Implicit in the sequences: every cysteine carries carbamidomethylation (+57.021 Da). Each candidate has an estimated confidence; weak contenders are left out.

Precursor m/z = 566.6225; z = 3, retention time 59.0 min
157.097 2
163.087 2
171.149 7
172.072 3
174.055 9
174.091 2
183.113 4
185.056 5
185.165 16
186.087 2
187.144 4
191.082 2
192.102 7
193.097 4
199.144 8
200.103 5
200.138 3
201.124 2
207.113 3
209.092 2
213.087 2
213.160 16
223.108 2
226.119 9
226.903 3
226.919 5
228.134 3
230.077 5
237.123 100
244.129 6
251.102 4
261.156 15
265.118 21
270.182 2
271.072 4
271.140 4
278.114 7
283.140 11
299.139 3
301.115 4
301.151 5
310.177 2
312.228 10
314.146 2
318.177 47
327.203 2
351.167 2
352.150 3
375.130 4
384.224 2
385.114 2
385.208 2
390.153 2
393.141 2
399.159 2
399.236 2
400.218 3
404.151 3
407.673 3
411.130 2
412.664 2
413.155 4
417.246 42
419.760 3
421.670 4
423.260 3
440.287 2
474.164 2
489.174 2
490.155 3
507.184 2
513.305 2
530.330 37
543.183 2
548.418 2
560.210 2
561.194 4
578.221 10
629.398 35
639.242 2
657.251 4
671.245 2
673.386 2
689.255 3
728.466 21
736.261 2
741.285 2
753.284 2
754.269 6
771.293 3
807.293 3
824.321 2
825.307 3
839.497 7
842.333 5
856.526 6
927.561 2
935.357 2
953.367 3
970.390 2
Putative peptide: TYSW[+3.9949]DNAQVVLVGNK [90%]
PTMs: oxidation to kynurenine on W4
Molecular formula: C75H116N20O25
Calculated monoisotopic mass: 1696.8420 Da
Precursor error: +2.1 ppm
Share of listed intensity explained: 76%
Cleavages seen: 11 of 14
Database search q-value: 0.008
Peaks accounted for: 261.16 -> y2 +NK, 318.18 -> y3 +G, 417.25 -> y4 +V, 530.33 -> y5 +L, 629.40 -> y6 +V, 728.47 -> y7 +V, 856.53 -> y8 +Q, 927.56 -> y9 +A, 265.12 -> b2 +TY, 352.15 -> b3 +S, 657.25 -> b5 +W[+3.9949]D, 771.29 -> b6 +N, 842.33 -> b7 +A, 970.39 -> b8 +Q, 244.13 -> y2-NH3, 301.15 -> y3-NH3, 399.24 -> y4-H2O, 400.22 -> y4-NH3, 513.31 -> y5-NH3, 839.50 -> y8-NH3, 639.24 -> b5-H2O, 753.28 -> b6-H2O, 754.27 -> b6-NH3, 824.32 -> b7-H2O, 825.31 -> b7-NH3, 953.37 -> b8-NH3, 237.12 -> a2, 157.10 -> int VG, 171.15 -> int VV-CO, 172.07 -> int GN, 185.17 -> int VL-CO, 186.09 -> int NA, 199.14 -> int VV, 200.10 -> int AQ, 200.14 -> int QV-CO, 213.16 -> int VL, 223.11 -> int YS-CO, 228.13 -> int QV, 230.08 -> int DN, 251.10 -> int YS, 270.18 -> int LVG, 271.14 -> int VGN, 278.11 -> int SW[+3.9949], 301.12 -> int DNA, 312.23 -> int VVL, 314.15 -> int NAQ, 327.20 -> int QVV, 375.13 -> int SW[+3.9949]D-H2O, 384.22 -> int LVGN, 393.14 -> int SW[+3.9949]D, 440.29 -> int QVVL, 507.18 -> int SW[+3.9949]DN

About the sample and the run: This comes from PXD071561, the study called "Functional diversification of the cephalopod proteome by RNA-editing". This sample is of Doryteuthis pealeii origin. The study examines how extensive ADAR-mediated RNA editing in the squid Doryteuthis pealeii diversifies its proteome. Recoded peptides were measured by quantitative proteomics, together with acetylation, ADP-ribosylation and ubiquitin enrichments and matching abundance runs, to assess effects on protein stability, localization, modifications and activity. The protease used was trypsin. Acquisition: HCD on Orbitrap Exploris 480.